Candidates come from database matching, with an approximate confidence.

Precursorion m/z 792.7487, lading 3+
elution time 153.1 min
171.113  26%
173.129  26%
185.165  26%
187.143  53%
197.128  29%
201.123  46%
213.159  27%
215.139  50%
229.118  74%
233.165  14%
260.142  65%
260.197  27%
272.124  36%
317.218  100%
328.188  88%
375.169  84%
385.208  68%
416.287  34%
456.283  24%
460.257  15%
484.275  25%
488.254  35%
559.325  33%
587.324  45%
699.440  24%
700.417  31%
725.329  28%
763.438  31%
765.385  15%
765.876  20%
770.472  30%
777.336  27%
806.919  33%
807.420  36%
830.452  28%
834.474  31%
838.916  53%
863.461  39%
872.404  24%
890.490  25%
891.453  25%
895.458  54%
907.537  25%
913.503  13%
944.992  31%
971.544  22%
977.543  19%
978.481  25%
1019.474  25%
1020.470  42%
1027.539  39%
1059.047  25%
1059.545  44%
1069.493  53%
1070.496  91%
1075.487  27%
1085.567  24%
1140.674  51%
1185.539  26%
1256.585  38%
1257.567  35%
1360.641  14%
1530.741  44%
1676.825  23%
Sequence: MKDLVIFSDELNHASM[+15.9949]IVGIK (0.99)
PTMs: oxidation on M16
Molecular formula: C105H174N26O32S2
Calculated mass: 2375.2229 Da
Precursor mass error: +0.6 ppm
Matched intensity: 48%
Bonds covered: 13 of 20
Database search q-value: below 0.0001
Source protein: 5-aminolevulinate synthase, mitochondrial (HEM1, P09950)
Location: 197-217
Organism: Saccharomyces cerevisiae
Precursor neutral mass: 2375.224 Da
Order not fixed by the main ion series: M1-K2, S8-L11, S15-I17, I20-K21
Fragment assignments:
171.113  26% "unknown"
173.129  26% "unknown"
185.165  26% "unknown"
187.143  53% "unknown"
197.128  29% "unknown"
201.123  46% "unknown"
213.159  27% "unknown"
215.139  50% "unknown"
229.118  74% "unknown"
233.165  14% "unknown"
260.142  65% "b2"
260.197  27% "y2"
272.124  36% "unknown"
317.218  100% "y3"
328.188  88% "internal DLV"
375.169  84% "b3"
385.208  68% "unknown"
416.287  34% "y4"
456.283  24% "internal KDLV"
460.257  15% "a4"
484.275  25% "unknown"
488.254  35% "b4"
559.325  33% "a5"
587.324  45% "b5"
699.440  24% "y7-CH4SO"
700.417  31% "unknown"
725.329  28% "unknown"
763.438  31% "y7"
765.385  15% "y14^2"
765.876  20% "unknown"
770.472  30% "y8-CH4SO"
777.336  27% "unknown"
806.919  33% "y15-CH4SO^2"
807.420  36% "y15-CH4SO^2 isotope"
830.452  28% "b7-NH3"
834.474  31% "y8"
838.916  53% "y15^2"
863.461  39% "y16-CH4SO^2"
872.404  24% "unknown"
890.490  25% "unknown"
891.453  25% "unknown"
895.458  54% "y16^2"
907.537  25% "y9-CH4SO"
913.503  13% "unknown"
944.992  31% "y17^2"
971.544  22% "y9"
977.543  19% "unknown"
978.481  25% "unknown"
1019.474  25% "unknown"
1020.470  42% "unknown"
1027.539  39% "unknown"
1059.047  25% "y19^2"
1059.545  44% "y19^2 isotope"
1069.493  53% "unknown"
1070.496  91% "unknown"
1075.487  27% "unknown"
1085.567  24% "y10"
1140.674  51% "unknown"
1185.539  26% "unknown"
1256.585  38% "unknown"
1257.567  35% "unknown"
1360.641  14% "unknown"
1530.741  44% "unknown"
1676.825  23% "y15"

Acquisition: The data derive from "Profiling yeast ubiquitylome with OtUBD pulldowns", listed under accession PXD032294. Biological source: Saccharomyces cerevisiae. Experimental condition: material: whole cell lysate, affinity pulldown eluate; medium: YPD; time: mid-exponential phase. Peptides were produced with trypsin as the protease. The measurements were made on Q Exactive.